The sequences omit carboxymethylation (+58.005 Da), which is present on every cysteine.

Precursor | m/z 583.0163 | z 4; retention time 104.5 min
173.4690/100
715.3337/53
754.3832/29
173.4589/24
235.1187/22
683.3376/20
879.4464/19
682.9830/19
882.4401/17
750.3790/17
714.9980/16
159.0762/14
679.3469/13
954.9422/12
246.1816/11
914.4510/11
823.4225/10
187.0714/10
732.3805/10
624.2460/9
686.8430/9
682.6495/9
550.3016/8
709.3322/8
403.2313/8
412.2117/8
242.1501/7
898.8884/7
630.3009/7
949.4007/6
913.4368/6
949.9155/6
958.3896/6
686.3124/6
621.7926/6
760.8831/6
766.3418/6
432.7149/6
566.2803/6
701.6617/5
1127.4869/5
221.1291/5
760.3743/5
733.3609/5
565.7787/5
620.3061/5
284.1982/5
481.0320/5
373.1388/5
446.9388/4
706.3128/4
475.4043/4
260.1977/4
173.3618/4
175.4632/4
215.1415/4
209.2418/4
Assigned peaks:
246.18: y2
732.38: y6
879.45: y7
565.78: y9²⁺
630.30: y10²⁺
686.84: y11²⁺
760.37: y12²⁺
954.94: y15²⁺
682.65: y16³⁺
715.00: y17³⁺
187.07: b2
621.79: y10-NH3²⁺
159.08: a2
624.25: int PHLCD
566.28: y9²⁺+i
682.98: y16³⁺+i
Best match: ADPHLCDFLENHFLDEEVK
Confidence: 0.99
Modified residues: only the fixed ones | Monoisotopic mass: 2328.0369 Da | Intensity explained: 26% | Backbone bonds with an ion: 10 of 18

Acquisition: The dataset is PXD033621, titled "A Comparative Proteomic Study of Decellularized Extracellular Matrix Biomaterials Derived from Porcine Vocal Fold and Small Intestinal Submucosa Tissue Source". Material from Sus scrofa was analysed. Recorded for this sample: material: vocal fold; treatment: native (not decellularized). Digested with trypsin. Mass spectrometer: Orbitrap Fusion.